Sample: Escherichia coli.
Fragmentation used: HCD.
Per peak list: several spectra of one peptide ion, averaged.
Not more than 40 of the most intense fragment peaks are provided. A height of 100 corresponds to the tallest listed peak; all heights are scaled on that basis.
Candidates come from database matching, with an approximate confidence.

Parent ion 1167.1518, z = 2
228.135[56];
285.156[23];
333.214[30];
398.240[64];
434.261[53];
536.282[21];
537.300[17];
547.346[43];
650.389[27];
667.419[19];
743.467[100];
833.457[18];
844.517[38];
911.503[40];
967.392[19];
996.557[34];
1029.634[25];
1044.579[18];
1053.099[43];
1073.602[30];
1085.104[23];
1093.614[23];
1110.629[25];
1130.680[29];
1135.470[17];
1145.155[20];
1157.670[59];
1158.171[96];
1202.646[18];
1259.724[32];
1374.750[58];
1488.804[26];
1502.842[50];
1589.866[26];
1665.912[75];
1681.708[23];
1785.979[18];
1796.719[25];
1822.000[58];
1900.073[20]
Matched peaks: 333.21 -> y3, 434.26 -> y4, 547.35 -> y5, 743.47 -> y7, 844.52 -> y8, 1029.63 -> y10, 1130.68 -> y11, 1259.72 -> y12, 1374.75 -> y13, 1502.84 -> y14, 1665.91 -> y15, 833.46 -> y15(2+), 1822.00 -> y17, 911.50 -> y17(2+), 996.56 -> y19(2+), 1053.10 -> y20(2+), 650.39 -> b7-H2O, 1085.10 -> b21-H2O(2+), 228.14 -> internal GIG
Best match: IN(deam)LGIGVYKDETGKTPVLTSVK
P(correct): 99%
Explained intensity: 58% | Protein match: Aspartate aminotransferase (aspC, P00509) | Location: 29-50 | Order taken from the database: I1-N2, G4-I5, G6-V7, G13-K14, P16-V17, S20-K22